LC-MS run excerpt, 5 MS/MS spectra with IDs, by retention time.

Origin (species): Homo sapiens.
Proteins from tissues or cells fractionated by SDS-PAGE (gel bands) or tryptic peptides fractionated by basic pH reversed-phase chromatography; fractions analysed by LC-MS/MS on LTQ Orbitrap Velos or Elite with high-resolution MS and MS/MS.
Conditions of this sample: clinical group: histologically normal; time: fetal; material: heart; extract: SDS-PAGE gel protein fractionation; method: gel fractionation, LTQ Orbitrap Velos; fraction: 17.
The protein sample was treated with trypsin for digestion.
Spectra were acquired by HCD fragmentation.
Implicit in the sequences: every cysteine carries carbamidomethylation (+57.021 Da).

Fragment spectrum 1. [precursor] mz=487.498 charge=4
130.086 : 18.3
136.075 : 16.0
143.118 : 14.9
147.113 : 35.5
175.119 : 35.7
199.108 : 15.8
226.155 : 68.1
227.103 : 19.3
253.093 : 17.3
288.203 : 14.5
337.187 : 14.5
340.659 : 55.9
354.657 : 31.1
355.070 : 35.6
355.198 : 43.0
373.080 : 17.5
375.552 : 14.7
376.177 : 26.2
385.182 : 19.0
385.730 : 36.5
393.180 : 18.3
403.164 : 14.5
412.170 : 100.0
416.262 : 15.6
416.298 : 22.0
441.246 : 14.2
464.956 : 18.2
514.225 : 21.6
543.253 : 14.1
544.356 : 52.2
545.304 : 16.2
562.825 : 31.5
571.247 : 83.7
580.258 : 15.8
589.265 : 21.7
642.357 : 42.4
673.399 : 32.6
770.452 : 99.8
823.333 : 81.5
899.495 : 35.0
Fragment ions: y1 +K at 147.113, y3 +LR at 416.298, y4 +Q at 544.356, y5 +E at 673.399, y6 +P at 770.452, y6 2+ at 385.730, y7 +E at 899.495, y9 2+ +PK at 562.825, y9 3+ at 375.552, b3 +(ac)-RGE at 385.182, b4 +E at 514.225, b5 +G at 571.247, b6 2+ +H at 354.657, b7 +D at 823.333, b7 2+ at 412.170, b10 2+ +PKE at 589.265, b10 3+ at 393.180, y1-NH3 at 130.086, y7-H2O 2+ at 441.246, b7-H2O 2+ at 403.164, b10-H2O 2+ at 580.258, a5 at 543.253, internal EP-CO at 199.108, internal PK at 226.155, internal EP at 227.103, internal HD at 253.093, internal PKE-H2O at 337.187, internal PKE at 355.198
Sequence: (ac)-RGEEGHDPKEPEQLRK (prob. 99%)
Intensity explained: 76% | From protein: Heterogeneous nuclear ribonucleoprotein A3 (HNRNPA3, P51991) | Protein positions: 21-36 | Measured neutral mass: 1945.963 Da

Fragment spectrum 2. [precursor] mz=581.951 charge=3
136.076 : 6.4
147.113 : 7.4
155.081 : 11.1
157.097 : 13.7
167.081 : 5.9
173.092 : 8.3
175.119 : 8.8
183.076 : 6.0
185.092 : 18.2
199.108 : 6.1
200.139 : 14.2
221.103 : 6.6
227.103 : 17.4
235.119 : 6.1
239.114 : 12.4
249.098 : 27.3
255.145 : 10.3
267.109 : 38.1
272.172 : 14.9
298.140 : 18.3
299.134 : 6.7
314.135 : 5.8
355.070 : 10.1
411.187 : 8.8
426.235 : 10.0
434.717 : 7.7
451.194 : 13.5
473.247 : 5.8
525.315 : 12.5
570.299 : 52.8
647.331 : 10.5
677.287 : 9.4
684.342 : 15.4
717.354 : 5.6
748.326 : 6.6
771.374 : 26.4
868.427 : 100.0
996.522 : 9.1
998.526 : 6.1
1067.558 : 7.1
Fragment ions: y1 +R at 175.119, y2 +P at 272.172, y4 +SN at 473.247, y5 +P at 570.299, y6 +N at 684.342, y7 +S at 771.374, y8 +P at 868.427, y8 2+ at 434.717, y9 +K at 996.522, y10 +A at 1067.558, y2-NH3 at 255.145, internal PS-CO at 157.097, internal PS-H2O at 167.081, internal PS at 185.092, internal AK at 200.139, internal HP at 235.119, internal PSN at 299.134
Sequence: (carb)-SHPSPQAKPSNPSNPR (prob. 90%)
Intensity explained: 55% | From protein: Peptidyl-prolyl cis-trans isomerase D (PPID, Q08752) | Protein positions: 2-17 | Measured neutral mass: 1742.831 Da

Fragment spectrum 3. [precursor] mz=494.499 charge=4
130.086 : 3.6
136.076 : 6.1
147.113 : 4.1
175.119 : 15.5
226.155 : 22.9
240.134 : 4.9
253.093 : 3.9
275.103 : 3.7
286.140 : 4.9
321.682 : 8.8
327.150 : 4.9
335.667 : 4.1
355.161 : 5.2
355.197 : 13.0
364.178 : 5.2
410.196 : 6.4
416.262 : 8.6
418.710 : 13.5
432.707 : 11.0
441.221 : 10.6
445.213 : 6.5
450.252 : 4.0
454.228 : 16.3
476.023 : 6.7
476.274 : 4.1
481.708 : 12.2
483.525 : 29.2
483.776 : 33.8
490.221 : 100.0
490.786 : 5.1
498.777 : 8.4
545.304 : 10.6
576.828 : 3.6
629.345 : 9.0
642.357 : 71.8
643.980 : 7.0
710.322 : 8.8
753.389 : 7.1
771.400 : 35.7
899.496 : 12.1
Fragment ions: y1 +R at 175.119, y3 +QL at 416.262, y4 +E at 545.304, y5 +P at 642.357, y5 2+ at 321.682, y6 +E at 771.400, y7 +K at 899.496, y7 2+ at 450.252, y8 2+ +P at 498.777, b5 2+ at 335.667, b6 2+ +G at 364.178, b7 2+ +H at 432.707, b8 2+ +D at 490.221, b8 3+ at 327.150, b11 3+ +PKE at 445.213, y6-H2O at 753.389, b6-NH3 at 710.322, b8-NH3 2+ at 481.708, internal PK at 226.155, internal HD at 253.093, internal PEQ at 355.161, internal PKE at 355.197
Sequence: (ac)-RRGEEGHDPKEPEQLR (prob. 99%)
Intensity explained: 69% | From protein: Heterogeneous nuclear ribonucleoprotein A3 (HNRNPA3, P51991) | Protein positions: 20-35 | Measured neutral mass: 1973.967 Da

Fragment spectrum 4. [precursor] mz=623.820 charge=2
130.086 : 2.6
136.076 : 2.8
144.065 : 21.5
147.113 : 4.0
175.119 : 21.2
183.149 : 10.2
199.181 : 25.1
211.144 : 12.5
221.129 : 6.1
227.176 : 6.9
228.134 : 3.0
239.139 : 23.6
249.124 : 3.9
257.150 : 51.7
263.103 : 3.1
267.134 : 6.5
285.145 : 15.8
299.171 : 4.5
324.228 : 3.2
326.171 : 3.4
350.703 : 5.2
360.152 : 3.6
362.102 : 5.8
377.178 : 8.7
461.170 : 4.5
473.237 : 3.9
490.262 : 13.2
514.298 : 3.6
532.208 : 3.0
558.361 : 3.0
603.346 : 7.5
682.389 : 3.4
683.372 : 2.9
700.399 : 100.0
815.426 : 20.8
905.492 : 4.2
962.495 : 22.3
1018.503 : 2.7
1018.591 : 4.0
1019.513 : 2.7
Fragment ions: y1 +R at 175.119, y3 +SD at 377.178, y4 +I at 490.262, y5 +I at 603.346, y6 +P at 700.399, y6 2+ at 350.703, y7 +D at 815.426, y8 +F at 962.495, b2 +(ac)-EL at 285.145, y3-NH3 at 360.152, y4-NH3 at 473.237, y6-H2O at 682.389, y6-NH3 at 683.372, b2-H2O at 267.134, a1 at 144.065, a2 at 257.150, internal PI-CO at 183.149, internal II-CO at 199.181, internal PI at 211.144, internal II at 227.176, internal FD at 263.103, internal PII at 324.228, internal DPI at 326.171
Sequence: (ac)-ELFDPIISDR (prob. 99%)
Intensity explained: 82% | From protein: Creatine kinase M-type (CKM, P06732) | Protein positions: 87-96 | Measured neutral mass: 1245.625 Da

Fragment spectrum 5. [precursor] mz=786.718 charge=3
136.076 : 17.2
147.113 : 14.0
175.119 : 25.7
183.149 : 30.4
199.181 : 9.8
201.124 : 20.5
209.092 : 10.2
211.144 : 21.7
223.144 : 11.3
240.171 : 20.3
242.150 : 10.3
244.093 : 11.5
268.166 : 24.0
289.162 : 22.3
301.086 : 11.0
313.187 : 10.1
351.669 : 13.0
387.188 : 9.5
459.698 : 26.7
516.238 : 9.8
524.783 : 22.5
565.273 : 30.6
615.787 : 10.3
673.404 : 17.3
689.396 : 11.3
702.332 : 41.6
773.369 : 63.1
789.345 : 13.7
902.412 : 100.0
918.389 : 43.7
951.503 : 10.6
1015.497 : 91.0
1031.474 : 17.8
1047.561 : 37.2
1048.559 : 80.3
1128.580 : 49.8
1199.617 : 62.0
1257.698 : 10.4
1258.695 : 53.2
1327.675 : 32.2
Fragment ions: y1 +R at 175.119, y2 +N at 289.162, y4 +FE at 565.273, y5 +H at 702.332, y5 2+ at 351.669, y6 +A at 773.369, y6 2+ at 387.188, y7 +E at 902.412, y8 +I at 1015.497, y9 +L at 1128.580, y10 +A at 1199.617, y11 +Q at 1327.675, b6 at 789.345, b7 +E at 918.389, b7 2+ at 459.698, b8 +L at 1031.474, b8 2+ at 516.238, b10 2+ +QA at 615.787, b2-H2O at 301.086, internal LQ at 242.150, internal NE at 244.093, internal LQA at 313.187
Sequence: (ac)-M(ox)EKDLNELQALIEAHFENR (prob. 99%)
Intensity explained: 63% | From protein: Troponin T, cardiac muscle (TNNT2, P45379) | Protein positions: 105-123 | Measured neutral mass: 2357.132 Da